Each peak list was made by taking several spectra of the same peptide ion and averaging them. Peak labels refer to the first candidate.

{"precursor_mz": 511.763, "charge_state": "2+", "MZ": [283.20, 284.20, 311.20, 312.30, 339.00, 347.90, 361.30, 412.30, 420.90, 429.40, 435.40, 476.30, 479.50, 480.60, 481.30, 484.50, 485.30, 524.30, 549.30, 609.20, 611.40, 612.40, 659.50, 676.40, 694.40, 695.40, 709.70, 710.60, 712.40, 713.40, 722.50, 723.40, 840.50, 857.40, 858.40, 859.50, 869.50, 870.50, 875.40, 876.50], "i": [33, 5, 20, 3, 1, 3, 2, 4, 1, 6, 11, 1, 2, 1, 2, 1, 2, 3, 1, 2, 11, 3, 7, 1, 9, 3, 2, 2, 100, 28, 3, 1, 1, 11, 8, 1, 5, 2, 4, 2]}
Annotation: 283.20 [a2], 311.20 [b2], 361.30 [y3], 412.30 [b3], 429.40 [y7-H2O^2], 524.30 [y4], 611.40 [y5], 612.40 [y5+i], 694.40 [y6-H2O], 712.40 [y6], 713.40 [y6+i], 857.40 [y7-H2O], 875.40 [y7], 876.50 [b7]
Possible sequences: {"FYTSYTLK": "99%"}
Mods: none; Theoretical neutral mass: 1021.5120 Da; Matched intensity: 77%; From protein: Ribonucleoside-diphosphate reductase 2 subunit alpha (nrdE, P39452); Position in protein: 108-115; Organism: Escherichia coli; Residues whose order the peaks leave open: T6-L7

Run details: Species of origin: Escherichia coli. Peptide fragmentation: CID. Low-resolution MS/MS; allow 0.5 m/z on fragment masses.